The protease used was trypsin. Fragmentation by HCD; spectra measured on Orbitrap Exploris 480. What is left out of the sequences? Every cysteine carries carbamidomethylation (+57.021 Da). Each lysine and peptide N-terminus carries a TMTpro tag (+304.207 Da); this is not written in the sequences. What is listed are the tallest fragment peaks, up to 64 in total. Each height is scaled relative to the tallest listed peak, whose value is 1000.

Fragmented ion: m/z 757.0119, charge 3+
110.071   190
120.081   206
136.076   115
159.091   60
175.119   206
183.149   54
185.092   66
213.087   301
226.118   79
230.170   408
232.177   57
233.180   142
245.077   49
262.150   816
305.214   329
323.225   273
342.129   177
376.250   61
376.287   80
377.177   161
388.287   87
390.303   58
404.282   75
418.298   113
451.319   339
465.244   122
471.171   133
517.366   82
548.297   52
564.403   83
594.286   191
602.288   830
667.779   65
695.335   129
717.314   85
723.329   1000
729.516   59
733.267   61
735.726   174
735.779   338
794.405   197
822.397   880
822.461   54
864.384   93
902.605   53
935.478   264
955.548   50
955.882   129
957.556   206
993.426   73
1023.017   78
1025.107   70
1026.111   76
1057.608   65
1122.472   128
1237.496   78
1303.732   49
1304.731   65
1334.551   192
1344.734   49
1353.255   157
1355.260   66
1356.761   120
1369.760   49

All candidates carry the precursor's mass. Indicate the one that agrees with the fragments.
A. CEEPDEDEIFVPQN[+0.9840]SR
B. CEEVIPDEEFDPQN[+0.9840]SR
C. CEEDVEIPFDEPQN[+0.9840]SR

The answer is B.

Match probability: 98%
Fragment ions: b3 (723.33), b4 (822.40), y5 (602.29), y2 (262.15), tag ion (305.21), internal-PD (213.09), b5 (935.48), y1 (175.12), F immonium (120.08), a4 (794.41), y11 (1334.55), b2 (594.29), internal-PDE (342.13), y3 (377.18), internal-PDEE (471.17), a3 (695.34), y9 (1122.47), b1 (465.24), y7 (864.38), y6 (717.31), internal-PQ (226.12), y10 (1237.50), y8 (993.43), internal-PD-CO (185.09), y11++ (667.78), internal-PDEEFD (733.27), internal-DE (245.08)